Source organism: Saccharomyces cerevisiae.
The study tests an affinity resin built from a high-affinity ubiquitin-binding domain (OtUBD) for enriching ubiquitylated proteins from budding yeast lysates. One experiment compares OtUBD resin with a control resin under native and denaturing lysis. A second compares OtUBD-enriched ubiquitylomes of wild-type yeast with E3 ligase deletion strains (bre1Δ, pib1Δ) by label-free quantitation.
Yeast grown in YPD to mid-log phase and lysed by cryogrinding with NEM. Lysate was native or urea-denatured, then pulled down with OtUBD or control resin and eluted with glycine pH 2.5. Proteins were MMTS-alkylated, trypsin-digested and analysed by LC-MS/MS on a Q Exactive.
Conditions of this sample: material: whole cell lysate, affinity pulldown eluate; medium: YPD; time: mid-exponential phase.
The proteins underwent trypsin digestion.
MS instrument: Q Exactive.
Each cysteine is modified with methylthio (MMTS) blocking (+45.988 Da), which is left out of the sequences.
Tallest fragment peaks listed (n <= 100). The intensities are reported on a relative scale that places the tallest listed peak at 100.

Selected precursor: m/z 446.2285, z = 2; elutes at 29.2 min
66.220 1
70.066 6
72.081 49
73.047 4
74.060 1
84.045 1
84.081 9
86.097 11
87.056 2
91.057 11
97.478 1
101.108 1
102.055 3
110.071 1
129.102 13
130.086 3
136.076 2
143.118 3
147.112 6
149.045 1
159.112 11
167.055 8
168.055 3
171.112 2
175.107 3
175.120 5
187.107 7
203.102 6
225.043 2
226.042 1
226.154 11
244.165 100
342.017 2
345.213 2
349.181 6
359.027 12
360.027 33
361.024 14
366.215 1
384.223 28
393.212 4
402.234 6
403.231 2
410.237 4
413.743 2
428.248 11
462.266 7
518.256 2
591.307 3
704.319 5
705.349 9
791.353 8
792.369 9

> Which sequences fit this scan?
- VSNEISSR (0.99)

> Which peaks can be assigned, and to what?
m/z 72.08: Imm-V
m/z 84.05: Imm-E-H2O
m/z 86.10: Imm-L/I
m/z 87.06: Imm-N
m/z 102.06: Imm-E
m/z 159.11: a2+
m/z 175.12: y1+
m/z 187.11: b2+
m/z 349.18: y3+
m/z 462.27: y4+
m/z 591.31: y5+
m/z 705.35: y6+
Looks chimeric with: VSGEDVER, charge 2, m/z 445.71; its peaks: y3+ 403.23, y4+ 518.26, y6+ 704.32, y7+ 791.35